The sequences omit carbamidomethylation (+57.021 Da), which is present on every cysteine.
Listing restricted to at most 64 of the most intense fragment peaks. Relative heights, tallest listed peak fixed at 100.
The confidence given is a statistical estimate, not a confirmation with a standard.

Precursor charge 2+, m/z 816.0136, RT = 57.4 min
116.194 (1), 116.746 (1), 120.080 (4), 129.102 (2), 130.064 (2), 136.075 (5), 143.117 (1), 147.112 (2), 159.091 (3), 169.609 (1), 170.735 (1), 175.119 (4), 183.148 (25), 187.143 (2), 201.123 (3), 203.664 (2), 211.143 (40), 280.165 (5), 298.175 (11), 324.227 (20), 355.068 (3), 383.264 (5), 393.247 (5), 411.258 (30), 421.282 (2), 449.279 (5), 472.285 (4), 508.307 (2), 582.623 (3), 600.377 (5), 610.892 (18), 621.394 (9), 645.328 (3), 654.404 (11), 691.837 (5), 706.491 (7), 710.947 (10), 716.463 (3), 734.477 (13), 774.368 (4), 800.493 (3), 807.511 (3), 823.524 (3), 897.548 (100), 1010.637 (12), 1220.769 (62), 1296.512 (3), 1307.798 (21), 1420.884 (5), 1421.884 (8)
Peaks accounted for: y(1) = 175.12, y(4) = 472.29, y(5) = 600.38, y(7) = 800.49, y(8) = 897.55, y(8)++ = 449.28, y(9) = 1010.64, y(11) = 1220.77, y(11)++ = 610.89, y(12) = 1307.80, y(12)++ = 654.40, y(13) = 1420.88, y(13)++ = 710.95, b(2) = 211.14, b(3) = 324.23, b(4) = 411.26, b(5) = 508.31, b(6) = 621.39, b(7) = 734.48, b(4)-H2O = 393.25, b(7)-H2O = 716.46, a(2) = 183.15, a(4) = 383.26, int. LS = 201.12, int. LSP-H2O = 280.17, int. LSP = 298.18, int. PLLP = 421.28, y(13) isotope = 1421.88
First choice: PLLSPLLPSIKPTVR (prob. 99%)
Chemical formula: C77H135N19O19 | Precursor mass error: -3.4 ppm | Intensity explained: 88% | Cleavages seen: 10 of 14 | Species: Homo sapiens | Measured neutral mass: 1630.013 Da | Stretches of unproven order: P1-L2, S9-I10, P12-V14

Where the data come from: Organism of origin: Homo sapiens. Method used for fragmentation: HCD.